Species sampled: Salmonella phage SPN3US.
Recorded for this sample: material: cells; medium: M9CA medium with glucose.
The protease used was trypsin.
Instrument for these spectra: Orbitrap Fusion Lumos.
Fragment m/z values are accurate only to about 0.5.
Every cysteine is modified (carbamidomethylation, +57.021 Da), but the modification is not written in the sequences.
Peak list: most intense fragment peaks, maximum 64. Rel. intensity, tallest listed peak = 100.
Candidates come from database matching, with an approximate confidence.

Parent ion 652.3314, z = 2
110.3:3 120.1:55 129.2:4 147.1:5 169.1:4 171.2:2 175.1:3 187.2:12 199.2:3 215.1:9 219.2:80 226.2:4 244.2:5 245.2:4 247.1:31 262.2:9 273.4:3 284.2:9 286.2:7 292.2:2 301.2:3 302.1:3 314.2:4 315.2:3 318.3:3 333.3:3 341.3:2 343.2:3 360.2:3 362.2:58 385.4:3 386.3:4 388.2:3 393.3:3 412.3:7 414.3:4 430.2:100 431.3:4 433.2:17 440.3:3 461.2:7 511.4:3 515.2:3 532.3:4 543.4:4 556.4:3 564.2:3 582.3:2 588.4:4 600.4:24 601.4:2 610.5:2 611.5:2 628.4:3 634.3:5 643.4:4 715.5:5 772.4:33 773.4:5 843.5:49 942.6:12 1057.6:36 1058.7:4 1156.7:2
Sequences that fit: {"FVDVAGDGLPADK": 0.99}
PTMs: none
Elemental formula: C58H90N14O20
Theoretical neutral mass: 1302.6456 Da
Mass error: +2.0 ppm
Explained intensity: 72%
Precursor neutral mass: 1302.648 Da
Order not shown by the fragments: none
Fragment matches: 147.1 -> y1, 219.2 -> a2, 244.2 -> y2-H2O, 247.1 -> b2, 262.2 -> y2, 333.3 -> y3, 362.2 -> b3, 412.3 -> y4-H2O, 430.2 -> y4, 431.3 -> y4 isotope, 433.2 -> a4, 461.2 -> b4, 532.3 -> b5, 543.4 -> y5, 582.3 -> y6-H2O, 600.4 -> y6, 601.4 -> y6 isotope, 643.4 -> parent-H2O²⁺, 715.5 -> y7, 772.4 -> y8, 773.4 -> y8 isotope, 843.5 -> y9, 942.6 -> y10, 1057.6 -> y11, 1058.7 -> y11 isotope, 1156.7 -> y12